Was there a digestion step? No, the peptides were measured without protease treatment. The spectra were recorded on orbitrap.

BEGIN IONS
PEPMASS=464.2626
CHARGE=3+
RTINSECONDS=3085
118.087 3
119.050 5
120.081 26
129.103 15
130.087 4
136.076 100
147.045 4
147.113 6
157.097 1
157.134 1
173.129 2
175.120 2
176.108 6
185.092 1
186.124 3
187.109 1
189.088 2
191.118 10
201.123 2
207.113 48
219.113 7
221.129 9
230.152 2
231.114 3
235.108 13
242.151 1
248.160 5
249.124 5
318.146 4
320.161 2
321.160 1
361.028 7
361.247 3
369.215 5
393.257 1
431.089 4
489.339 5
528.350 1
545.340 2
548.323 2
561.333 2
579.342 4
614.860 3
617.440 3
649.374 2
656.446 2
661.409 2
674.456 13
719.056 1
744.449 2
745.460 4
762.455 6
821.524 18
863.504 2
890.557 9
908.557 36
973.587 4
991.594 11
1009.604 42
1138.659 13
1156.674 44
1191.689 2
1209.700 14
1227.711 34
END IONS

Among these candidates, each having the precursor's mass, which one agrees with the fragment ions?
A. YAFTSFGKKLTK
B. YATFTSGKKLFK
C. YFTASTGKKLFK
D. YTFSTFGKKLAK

Answer: A
Looking at matched b and y ions, we get 12 for A, 5 for B, 4 for C and 2 for D.

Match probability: 0.99
Assigned peaks: {"F immonium": 120.081, "y1-H2O": 129.103, "y1-NH3": 130.087, "Y immonium": 136.076, "y1": 147.113, "int GK": 186.124, "int TS": 189.088, "int AF-CO": 191.118, "a2": 207.113, "int AF": 219.113, "int FT-CO": 221.129, "y2-H2O": 230.152, "int FT-H2O": 231.114, "b2": 235.108, "y2": 248.160, "int FT": 249.124, "int AFT": 320.161, "y3": 361.247, "y4": 489.339, "y5": 617.440, "y6-H2O": 656.446, "y6": 674.456, "y7": 821.524, "y8": 908.557, "y9-H2O": 991.594, "y9": 1009.604, "y10-H2O": 1138.659, "y10": 1156.674, "y11-H2O": 1209.700, "y11": 1227.711}